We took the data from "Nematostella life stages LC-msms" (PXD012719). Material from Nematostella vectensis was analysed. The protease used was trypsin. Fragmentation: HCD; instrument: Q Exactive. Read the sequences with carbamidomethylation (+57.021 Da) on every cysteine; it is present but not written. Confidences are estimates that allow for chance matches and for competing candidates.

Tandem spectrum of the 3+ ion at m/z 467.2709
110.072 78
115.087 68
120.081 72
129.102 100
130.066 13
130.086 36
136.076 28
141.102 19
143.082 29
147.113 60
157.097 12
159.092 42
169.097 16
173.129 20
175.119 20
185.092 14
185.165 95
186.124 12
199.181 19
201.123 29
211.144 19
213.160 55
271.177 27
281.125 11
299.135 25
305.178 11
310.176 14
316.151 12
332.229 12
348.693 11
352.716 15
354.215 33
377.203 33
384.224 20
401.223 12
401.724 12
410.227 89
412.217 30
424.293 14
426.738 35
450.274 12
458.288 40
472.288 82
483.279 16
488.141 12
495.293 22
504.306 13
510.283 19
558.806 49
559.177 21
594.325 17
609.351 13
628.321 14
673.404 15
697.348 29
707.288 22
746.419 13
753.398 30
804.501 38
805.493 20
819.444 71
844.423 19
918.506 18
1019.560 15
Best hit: VLAPTTAHVSLYK
Match probability: 99%
Other possibilities: none
Modified residues: none
Formula: C65H106N16O18
Share of listed intensity explained: 31%
Backbone bonds with an ion: 7 of 12
Measured neutral mass: 1398.791 Da
Cleavage: one end was not made by the enzyme
Ions assigned:
110.072 78 H immonium
115.087 68 unassigned
120.081 72 unassigned
129.102 100 y1-H2O+
130.066 13 unassigned
130.086 36 y1-NH3+
136.076 28 Y immonium
141.102 19 unassigned
143.082 29 unassigned
147.113 60 y1+
157.097 12 unassigned
159.092 42 unassigned
169.097 16 unassigned
173.129 20 unassigned
175.119 20 unassigned
185.092 14 unassigned
185.165 95 a2+
186.124 12 unassigned
199.181 19 unassigned
201.123 29 unassigned
211.144 19 unassigned
213.160 55 b2+
271.177 27 unassigned
281.125 11 unassigned
299.135 25 unassigned
305.178 11 unassigned
310.176 14 y2+
316.151 12 unassigned
332.229 12 unassigned
348.693 11 unassigned
352.716 15 unassigned
354.215 33 unassigned
377.203 33 unassigned
384.224 20 unassigned
401.223 12 unassigned
401.724 12 unassigned
410.227 89 unassigned
412.217 30 unassigned
424.293 14 unassigned
426.738 35 unassigned
450.274 12 unassigned
458.288 40 unassigned
472.288 82 unassigned
483.279 16 unassigned
488.141 12 unassigned
495.293 22 unassigned
504.306 13 unassigned
510.283 19 unassigned
558.806 49 y10++
559.177 21 unassigned
594.325 17 y11++
609.351 13 unassigned
628.321 14 unassigned
673.404 15 unassigned
697.348 29 unassigned
707.288 22 unassigned
746.419 13 y6+
753.398 30 unassigned
804.501 38 unassigned
805.493 20 unassigned
819.444 71 unassigned
844.423 19 unassigned
918.506 18 y8+
1019.560 15 y9+